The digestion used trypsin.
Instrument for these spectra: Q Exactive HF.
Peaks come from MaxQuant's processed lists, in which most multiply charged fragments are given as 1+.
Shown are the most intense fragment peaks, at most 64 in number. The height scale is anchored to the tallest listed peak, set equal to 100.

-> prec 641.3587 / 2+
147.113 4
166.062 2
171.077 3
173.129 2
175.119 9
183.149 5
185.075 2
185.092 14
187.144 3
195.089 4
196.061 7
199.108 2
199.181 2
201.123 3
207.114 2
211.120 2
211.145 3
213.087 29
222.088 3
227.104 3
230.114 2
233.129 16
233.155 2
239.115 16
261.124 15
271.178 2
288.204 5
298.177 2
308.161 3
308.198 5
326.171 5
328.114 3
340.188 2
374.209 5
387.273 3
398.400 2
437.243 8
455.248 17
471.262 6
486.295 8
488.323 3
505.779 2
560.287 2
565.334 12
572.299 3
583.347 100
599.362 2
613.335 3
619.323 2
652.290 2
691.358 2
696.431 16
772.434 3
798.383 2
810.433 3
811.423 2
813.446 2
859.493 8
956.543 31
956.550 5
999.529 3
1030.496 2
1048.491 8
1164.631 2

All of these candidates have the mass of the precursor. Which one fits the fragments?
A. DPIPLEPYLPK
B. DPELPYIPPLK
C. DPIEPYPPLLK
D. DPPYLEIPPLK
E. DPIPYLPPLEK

E, that is, DPIPYLPPLEK. Count the b and y ions that match: 5 for A, 2 for B, 4 for C, 3 for D and 8 for E.

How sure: 99%
Fragment matches:
* 583.347 = y5
* 956.543 = y8
* 213.087 = b2
* 696.431 = y6
* 233.129 = internal-PY-CO
* 261.124 = internal-PY
* 185.092 = a2
* 565.334 = y5-H2O
* 437.243 = internal-PPLE
* 486.295 = y4
* 859.493 = y7
* 471.262 = internal-PIPY
* 308.198 = internal-PIP
* 326.171 = b3
* 183.149 = internal-PI-CO
* 374.209 = internal-IPY
* 147.113 = y1
* 308.161 = b3-H2O
* 211.145 = internal-PI
* 340.188 = internal-PLE
* 298.177 = a3